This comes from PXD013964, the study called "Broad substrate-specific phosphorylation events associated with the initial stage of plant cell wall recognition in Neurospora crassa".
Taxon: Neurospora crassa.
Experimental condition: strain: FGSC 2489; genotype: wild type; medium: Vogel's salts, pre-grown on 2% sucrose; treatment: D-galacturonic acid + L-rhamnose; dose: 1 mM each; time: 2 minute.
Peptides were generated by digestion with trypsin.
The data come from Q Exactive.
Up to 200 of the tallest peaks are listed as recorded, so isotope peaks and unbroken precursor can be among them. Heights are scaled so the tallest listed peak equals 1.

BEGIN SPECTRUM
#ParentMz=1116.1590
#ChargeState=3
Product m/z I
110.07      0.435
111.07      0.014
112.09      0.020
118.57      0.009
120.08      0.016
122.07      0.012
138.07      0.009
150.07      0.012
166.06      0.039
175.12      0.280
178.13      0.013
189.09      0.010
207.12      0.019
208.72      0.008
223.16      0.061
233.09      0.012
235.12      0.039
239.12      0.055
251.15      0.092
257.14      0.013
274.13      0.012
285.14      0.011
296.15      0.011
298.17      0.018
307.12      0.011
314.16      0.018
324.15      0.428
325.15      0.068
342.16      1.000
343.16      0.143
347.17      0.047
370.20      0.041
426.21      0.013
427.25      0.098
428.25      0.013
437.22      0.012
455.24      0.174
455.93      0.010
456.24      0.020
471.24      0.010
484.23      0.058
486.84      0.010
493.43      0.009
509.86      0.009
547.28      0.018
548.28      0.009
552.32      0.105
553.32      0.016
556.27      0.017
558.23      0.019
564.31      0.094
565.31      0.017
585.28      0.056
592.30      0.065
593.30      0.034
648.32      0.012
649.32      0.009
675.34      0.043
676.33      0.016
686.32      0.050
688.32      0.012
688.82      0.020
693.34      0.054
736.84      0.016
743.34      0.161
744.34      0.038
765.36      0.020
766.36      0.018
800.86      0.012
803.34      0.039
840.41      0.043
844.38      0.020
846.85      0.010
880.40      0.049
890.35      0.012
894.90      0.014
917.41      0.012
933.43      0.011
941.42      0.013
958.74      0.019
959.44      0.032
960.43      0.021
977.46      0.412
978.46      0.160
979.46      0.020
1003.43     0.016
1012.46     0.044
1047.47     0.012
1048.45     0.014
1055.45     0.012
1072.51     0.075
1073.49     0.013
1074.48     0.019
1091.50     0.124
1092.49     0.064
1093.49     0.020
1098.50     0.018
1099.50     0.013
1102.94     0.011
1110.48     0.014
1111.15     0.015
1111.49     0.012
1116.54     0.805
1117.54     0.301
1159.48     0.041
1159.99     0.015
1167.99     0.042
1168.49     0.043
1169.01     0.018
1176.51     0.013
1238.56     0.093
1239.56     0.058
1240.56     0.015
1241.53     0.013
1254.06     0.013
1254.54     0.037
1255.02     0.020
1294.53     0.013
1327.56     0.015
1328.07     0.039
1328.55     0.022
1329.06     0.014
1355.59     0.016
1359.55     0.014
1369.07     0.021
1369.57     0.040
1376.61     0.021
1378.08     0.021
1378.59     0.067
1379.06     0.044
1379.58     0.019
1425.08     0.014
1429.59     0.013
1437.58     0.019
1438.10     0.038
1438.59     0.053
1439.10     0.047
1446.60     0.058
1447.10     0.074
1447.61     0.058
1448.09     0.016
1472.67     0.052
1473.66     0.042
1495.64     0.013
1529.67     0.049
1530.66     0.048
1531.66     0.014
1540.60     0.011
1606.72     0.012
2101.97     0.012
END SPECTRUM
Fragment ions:
* 342.16 = b3
* 110.07 = imm(H)
* 324.15 = b3-H2O
* 977.46 = y9
* 175.12 = y1
* 455.24 = b4
* 743.34 = y7
* 978.46 = y9 isotope
* 343.16 = b3 isotope
* 1091.50 = y10
* 427.25 = a4
* 564.31 = a5
* 1238.56 = y11
* 251.15 = HI internal
* 1447.10 = y27 2+ isotope
* 325.15 = b3-H2O isotope
* 1378.59 = y26 2+ isotope
* 592.30 = b5
* 223.16 = HI-CO internal
* 1447.61 = y27 2+ 2nd isotope
* 484.23 = y4
* 1239.56 = y11 isotope
* 1446.60 = y27 2+
* 585.28 = y5
* 239.12 = HT internal
* 693.34 = b6
* 1438.59 = y27-NH3 2+ isotope
* 1472.67 = y13
* 686.32 = y6
* 880.40 = y8
* 1529.67 = y14
* 1530.66 = y14 isotope
* 347.17 = y3
* 1012.46 = b9
* 840.41 = b7
* 675.34 = b6-H2O
* 1168.49 = y22 2+ isotope
* 1473.66 = y13 isotope
* 1167.99 = y22 2+
* 1159.48 = y22-NH3 2+
* 1369.57 = y26-NH3 2+
* 235.12 = PH internal
* 1328.07 = y25 2+ isotope
* 744.34 = y7 isotope
* 1438.10 = y27-NH3 2+
* 593.30 = b5 isotope
* 959.44 = y9-H2O
* 960.43 = y9-H2O isotope
* 1378.08 = y26 2+
* 1369.07 = y26-H2O 2+
* 979.46 = y9 2nd isotope
* 112.09 = imm(R-NH3)
* 765.36 = y14 2+
* 456.24 = b4 isotope
* 844.38 = y16 2+
* 688.82 = y12 2+ isotope
* 1437.58 = y27-H2O 2+
* 207.12 = PH-CO internal
* 1074.48 = y10-NH3
* 314.16 = a3
* 565.31 = a5 isotope
* 1003.43 = y19 2+
* 736.84 = y13 2+
* 120.08 = imm(F)
* 1159.99 = y22-NH3 2+ isotope
* 1327.56 = y25 2+
* 1240.56 = y11 2nd isotope
* 894.90 = y17 2+
* 1531.66 = y14 2nd isotope
* 111.07 = imm(H) isotope
* 1110.48 = precursor-NH3 3+
* 1073.49 = y10-H2O
* 428.25 = a4 isotope
* 257.14 = FH-CO internal
* 1176.51 = b22-H2O 2+
* 437.22 = b4-H2O
* 800.86 = y15 2+
* 688.32 = y12 2+
* 285.14 = FH internal
* 189.09 = TS internal
Peptide call: GFHIHTFGDNTNGC(cam)TSAGPHFNPHGTTHGDR
P(correct): 99%
Elemental formula: C142H200N48O46S
Monoisotopic mass: 3345.4507 Da
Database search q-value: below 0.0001
Protein match: Superoxide dismutase [Cu-Zn] (sod-1, P07509)
Location: 45-75
Taxon: Neurospora crassa
Observed mass: 3345.455 Da